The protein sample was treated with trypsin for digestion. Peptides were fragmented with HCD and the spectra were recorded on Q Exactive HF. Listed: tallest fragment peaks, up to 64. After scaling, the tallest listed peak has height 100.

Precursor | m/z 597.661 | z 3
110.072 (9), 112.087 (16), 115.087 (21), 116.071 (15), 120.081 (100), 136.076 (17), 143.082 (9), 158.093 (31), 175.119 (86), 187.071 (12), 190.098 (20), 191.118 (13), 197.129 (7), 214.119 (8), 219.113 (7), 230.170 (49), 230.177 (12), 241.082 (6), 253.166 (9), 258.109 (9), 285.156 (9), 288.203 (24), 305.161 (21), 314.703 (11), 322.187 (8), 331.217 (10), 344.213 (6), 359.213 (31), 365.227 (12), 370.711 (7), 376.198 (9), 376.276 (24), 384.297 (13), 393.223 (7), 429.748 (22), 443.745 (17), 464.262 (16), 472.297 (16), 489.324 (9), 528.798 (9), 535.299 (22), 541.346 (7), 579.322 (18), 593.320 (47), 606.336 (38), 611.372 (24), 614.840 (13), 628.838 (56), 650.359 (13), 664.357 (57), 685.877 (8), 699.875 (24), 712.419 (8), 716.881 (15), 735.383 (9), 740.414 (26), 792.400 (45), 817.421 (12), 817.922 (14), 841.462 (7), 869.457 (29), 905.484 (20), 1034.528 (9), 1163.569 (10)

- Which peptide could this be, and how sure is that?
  {"[TMT6plex]-ELREELGEAAAAFR": "secure"}

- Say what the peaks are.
  112.087 (Imm-R-NH3) | 115.087 (internal-AA-CO) | 120.081 (Imm-F) | 143.082 (internal-AA) | 158.093 (y1-NH3) | 175.119 (y1) | 187.071 (internal-GE) | 191.118 (internal-AF-CO) | 214.119 (internal-AAA) | 219.113 (internal-AF) | 230.170 (cleaved tag) | 258.109 (internal-GEA) | 285.156 (internal-AAAA) | 305.161 (y2-NH3) | 314.703 (b3++) | 322.187 (y2) | 331.217 (a1) | 359.213 (b1) | 370.711 (b4-NH3++) | 376.198 (y3-NH3) | 393.223 (y3) | 443.745 (b5++) | 464.262 (y4) | 472.297 (b2) | 528.798 (b7++) | 535.299 (y5) | 593.320 (b8++) | 606.336 (y6) | 611.372 (b3-NH3) | 628.838 (b9++) | 664.357 (b10++) | 699.875 (b11++) | 716.881 (y13++) | 735.383 (y7) | 740.414 (b4-NH3) | 792.400 (y8) | 869.457 (b5-NH3) | 905.484 (y9) | 1034.528 (y10) | 1163.569 (y11)

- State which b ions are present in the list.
  b1, b2, b3, b5, b7, b8, b9, b10 and b11.

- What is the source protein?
  U8 snoRNA-decapping enzyme (NUDT16, Q96DE0), residues 76 to 89.